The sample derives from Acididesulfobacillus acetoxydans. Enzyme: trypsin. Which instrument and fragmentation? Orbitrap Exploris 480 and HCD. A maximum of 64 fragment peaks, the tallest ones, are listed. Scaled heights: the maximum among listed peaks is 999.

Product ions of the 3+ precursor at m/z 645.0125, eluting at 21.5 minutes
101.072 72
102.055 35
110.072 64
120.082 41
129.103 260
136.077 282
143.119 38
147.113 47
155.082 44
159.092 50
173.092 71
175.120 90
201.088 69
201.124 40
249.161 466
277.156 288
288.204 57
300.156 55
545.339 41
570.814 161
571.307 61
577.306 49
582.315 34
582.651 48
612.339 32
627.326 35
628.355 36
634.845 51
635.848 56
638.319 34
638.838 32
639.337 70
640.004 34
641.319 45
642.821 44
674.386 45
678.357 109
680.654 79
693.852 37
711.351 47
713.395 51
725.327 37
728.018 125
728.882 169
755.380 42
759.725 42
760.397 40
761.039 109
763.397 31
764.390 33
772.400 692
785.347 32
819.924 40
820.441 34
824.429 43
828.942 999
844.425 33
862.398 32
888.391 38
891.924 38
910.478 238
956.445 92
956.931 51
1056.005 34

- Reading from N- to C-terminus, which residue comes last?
  R, that is, arginine.

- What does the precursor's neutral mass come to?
  With 1.00728 as the proton mass, (m/z − 1.00728) × 3 = 1932.016 Da.

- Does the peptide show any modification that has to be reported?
  No modification to report.

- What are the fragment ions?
  y1+ 175.120 | y11++ 570.814 | y12++ 634.845 | y13++ 678.357 | y14++ 728.882 | y15++ 772.400 | y16++ 828.942 | y17++ 910.478 | b2+ 277.156 | y15-H2O++ 763.397 | y16-H2O++ 819.924 | y16-NH3++ 820.441 | a2+ 249.161 | precursor-NH3+++ 639.337 | internal PG 155.082 | internal EA-CO 173.092 | internal EA 201.088 | internal IS 201.124 | imm Q 101.072 | imm E 102.055 | imm Y 136.077

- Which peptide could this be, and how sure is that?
  - IYISTSQPGREALAEAAR, probability 0.99

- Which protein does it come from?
  Threonylcarbamoyl-AMP synthase (DEACI_0371, A0A8S0WL05), residues 6 to 23.

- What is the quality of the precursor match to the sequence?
  Calculated m/z: 645.0094; error: +4.7 ppm.

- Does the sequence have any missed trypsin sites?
  After R10; 1 in total.